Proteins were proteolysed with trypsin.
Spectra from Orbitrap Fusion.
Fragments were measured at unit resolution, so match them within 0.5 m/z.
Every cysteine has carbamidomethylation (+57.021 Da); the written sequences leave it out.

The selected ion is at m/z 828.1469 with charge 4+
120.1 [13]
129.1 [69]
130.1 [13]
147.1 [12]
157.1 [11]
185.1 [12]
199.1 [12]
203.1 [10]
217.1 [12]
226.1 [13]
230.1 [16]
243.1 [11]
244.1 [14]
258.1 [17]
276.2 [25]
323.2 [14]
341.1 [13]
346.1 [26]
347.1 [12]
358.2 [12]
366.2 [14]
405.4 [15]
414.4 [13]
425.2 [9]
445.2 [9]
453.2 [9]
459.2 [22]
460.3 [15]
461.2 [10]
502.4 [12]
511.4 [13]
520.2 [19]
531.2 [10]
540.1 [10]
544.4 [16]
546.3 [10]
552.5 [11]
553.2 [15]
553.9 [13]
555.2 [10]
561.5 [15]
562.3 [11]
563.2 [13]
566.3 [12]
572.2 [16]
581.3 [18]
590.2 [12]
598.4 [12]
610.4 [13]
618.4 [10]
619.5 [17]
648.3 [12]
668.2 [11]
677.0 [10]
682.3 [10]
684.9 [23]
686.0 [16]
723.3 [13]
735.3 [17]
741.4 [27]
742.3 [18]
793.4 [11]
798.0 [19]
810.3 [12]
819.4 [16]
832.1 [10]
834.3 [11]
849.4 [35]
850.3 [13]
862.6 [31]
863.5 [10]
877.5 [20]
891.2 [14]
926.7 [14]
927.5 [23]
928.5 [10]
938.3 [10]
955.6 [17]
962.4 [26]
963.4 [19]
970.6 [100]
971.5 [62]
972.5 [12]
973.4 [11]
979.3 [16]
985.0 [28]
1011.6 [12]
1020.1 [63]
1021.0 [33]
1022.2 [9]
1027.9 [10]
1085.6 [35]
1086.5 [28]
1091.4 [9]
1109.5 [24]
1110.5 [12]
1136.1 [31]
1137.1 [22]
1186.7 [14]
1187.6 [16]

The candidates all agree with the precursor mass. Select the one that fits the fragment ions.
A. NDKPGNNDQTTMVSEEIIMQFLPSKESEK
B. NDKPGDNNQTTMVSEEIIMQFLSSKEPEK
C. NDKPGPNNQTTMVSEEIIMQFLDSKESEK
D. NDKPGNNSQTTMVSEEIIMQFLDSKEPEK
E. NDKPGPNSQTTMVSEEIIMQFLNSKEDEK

Option E, NDKPGPNSQTTMVSEEIIMQFLNSKEDEK. Matched fragment ions of the b and y series: 9 for A, 12 for B, 12 for C, 16 for D and 37 for E.

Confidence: secure
Marked peaks: [(970.6, "y16^2"), (129.1, "y1-18"), (1020.1, "y17^2"), (1085.6, "y18^2"), (849.4, "y7"), (862.6, "y14^2"), (1136.1, "y19^2"), (962.4, "y8"), (276.2, "y2"), (1109.5, "y9"), (963.4, "y8 isotope"), (520.2, "y4"), (581.3, "a6"), (735.3, "y6"), (258.1, "y2-18"), (230.1, "b2"), (1186.7, "y20^2"), (723.3, "b7"), (341.1, "b3-17"), (120.1, "F immonium"), (850.3, "y7 isotope"), (1110.5, "y9 isotope"), (810.3, "b8"), (358.2, "b3"), (147.1, "y1"), (648.3, "y5"), (938.3, "b9")]